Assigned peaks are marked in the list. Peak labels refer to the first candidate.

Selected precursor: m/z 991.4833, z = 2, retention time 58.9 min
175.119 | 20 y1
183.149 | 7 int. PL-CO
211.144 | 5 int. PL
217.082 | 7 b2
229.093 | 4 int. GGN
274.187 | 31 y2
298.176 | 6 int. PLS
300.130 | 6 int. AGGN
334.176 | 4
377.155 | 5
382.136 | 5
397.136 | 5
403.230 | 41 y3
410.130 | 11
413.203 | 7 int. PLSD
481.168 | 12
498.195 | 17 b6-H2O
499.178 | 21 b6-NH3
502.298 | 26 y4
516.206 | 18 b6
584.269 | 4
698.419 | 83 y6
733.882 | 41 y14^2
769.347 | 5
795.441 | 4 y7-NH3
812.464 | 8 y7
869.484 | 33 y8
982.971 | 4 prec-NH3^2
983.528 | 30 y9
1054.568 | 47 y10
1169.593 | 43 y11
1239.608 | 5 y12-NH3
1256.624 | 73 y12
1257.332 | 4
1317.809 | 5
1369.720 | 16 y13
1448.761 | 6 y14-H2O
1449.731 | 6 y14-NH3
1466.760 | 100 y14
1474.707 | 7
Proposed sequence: TDAGGNPLSDANGNPVVEVR [confident, 99%]
Modified residues: none; Formula: C81H132N26O32; Calculated monoisotopic mass: 1980.9501 Da; Explained intensity: 91%; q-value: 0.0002; Protein's organism: Candidatus Thiodictyon; Measured neutral mass: 1980.952 Da

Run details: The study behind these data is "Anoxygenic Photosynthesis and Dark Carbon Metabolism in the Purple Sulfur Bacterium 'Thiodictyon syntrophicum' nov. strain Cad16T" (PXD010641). The specimen is from Candidatus Thiodictyon syntrophicum str. Cad16. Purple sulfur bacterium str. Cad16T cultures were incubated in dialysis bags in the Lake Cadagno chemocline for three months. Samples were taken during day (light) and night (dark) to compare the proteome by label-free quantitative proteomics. Experimental condition: strain: Cad16T; genome: GCA_002813775.1; material: cells from in situ dialysis bag culture; medium: autotrophic Pfennig's medium II; setting: Lake Cadagno chemocline, in situ. Digestion enzyme: trypsin. Fragmentation was carried out by HCD, with Q Exactive as the instrument.